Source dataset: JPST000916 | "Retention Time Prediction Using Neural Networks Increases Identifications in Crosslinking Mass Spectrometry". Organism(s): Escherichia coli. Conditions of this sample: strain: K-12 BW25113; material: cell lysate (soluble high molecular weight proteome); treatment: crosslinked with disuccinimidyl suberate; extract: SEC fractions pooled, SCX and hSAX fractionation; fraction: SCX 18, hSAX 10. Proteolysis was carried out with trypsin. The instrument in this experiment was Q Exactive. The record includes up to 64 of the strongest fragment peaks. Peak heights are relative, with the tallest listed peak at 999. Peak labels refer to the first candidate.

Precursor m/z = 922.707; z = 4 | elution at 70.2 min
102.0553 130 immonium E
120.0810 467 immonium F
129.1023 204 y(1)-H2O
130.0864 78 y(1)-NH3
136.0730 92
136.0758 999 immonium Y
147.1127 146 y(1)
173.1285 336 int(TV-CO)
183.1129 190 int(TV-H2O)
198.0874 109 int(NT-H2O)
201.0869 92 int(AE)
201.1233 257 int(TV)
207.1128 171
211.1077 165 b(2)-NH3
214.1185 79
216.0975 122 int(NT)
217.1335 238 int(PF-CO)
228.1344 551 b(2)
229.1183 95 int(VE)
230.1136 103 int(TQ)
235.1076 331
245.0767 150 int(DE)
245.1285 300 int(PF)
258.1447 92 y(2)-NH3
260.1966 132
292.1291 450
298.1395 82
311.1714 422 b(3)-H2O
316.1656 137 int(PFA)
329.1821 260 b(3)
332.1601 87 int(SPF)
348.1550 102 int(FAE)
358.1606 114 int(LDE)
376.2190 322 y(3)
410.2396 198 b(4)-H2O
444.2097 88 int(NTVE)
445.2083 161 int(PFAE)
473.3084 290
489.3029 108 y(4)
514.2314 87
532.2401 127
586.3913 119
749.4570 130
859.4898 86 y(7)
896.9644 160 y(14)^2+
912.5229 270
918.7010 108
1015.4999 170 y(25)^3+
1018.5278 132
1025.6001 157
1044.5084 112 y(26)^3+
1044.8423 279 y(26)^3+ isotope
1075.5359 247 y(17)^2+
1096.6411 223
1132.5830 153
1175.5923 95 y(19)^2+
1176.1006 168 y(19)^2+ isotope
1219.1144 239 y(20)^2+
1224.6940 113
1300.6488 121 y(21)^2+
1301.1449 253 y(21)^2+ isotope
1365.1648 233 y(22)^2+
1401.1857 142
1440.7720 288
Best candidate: INTVESPFAEYSSLDELFQETYKHEQLITQK
Conf.: 90%
Competing matches: -
Modifications: none | Chemical formula: C166H251N39O56 | Share of listed intensity explained: 71% | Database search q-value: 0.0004 | Source protein: Bacterial non-heme ferritin (ftnA, P0A9A0) | Protein positions: 70-100 | Neutral mass: 3686.799 Da | Order not fixed by the main ion series: I1-N2, V4-E5, P7-A9, S13-L14, D15-L17, F18-H24, E25-L27, T29-Q30